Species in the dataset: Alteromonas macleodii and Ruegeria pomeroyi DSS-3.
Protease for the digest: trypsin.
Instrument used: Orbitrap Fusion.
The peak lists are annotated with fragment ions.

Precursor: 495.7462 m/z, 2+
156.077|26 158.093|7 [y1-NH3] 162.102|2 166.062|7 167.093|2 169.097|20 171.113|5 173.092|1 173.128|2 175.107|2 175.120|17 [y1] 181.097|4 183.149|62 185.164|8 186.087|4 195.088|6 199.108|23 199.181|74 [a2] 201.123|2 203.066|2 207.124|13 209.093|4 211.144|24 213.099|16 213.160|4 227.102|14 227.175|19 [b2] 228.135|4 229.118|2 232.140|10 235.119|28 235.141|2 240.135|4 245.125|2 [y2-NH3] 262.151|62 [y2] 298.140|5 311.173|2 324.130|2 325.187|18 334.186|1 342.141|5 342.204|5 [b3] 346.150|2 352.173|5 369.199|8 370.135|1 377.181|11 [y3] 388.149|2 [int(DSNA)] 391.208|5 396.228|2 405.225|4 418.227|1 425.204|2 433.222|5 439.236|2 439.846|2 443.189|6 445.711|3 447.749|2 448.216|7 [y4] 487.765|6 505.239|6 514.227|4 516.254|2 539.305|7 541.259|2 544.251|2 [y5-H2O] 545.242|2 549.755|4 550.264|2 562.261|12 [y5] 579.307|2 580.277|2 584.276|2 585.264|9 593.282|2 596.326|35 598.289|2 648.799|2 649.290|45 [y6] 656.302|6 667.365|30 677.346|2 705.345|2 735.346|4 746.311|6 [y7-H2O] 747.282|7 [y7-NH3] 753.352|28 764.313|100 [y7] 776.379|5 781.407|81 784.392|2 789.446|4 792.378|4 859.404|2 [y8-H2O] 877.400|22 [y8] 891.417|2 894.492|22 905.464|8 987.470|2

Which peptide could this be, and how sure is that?
1. LLDSNADSR - 0.99
Looks chimeric with: APEPTPHPAAATEGH/3 at m/z 494.90, with 156.077 y1; 169.097 b2; 213.099 y2; 298.140 b3; 342.141 y3; 443.189 y4; 514.227 y5; 585.264 y6; 656.302 y7; 753.352 y8; 987.470 y10